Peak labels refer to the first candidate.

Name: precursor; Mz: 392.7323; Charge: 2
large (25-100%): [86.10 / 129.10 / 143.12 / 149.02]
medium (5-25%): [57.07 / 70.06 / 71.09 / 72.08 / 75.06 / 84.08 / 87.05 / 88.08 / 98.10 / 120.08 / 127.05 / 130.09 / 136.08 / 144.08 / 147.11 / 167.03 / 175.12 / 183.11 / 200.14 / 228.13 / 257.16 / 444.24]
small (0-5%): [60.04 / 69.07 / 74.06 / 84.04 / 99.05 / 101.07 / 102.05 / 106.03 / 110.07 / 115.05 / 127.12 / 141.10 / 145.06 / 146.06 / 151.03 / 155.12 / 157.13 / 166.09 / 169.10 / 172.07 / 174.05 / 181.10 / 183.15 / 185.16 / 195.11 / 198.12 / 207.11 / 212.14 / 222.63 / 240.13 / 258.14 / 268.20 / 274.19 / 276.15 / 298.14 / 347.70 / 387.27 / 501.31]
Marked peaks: 143.12 a1; 86.10 imm. L/I; 129.10 y1-18; 84.08 imm. K-17; 228.13 b2; 70.06 imm. P; 200.14 a2; 444.24 y4; 130.09 y1-17; 147.11 y1; 84.04 imm. E-18; 298.14 PAE internal; 222.63 y4^2; 258.14 y2-18; 102.05 imm. E; 276.15 y2
Putative peptide: (cam)-LGIPAEK - 30%

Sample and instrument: The sample: genotype: wild type. The digestion used trypsin. Peptides were fragmented with HCD.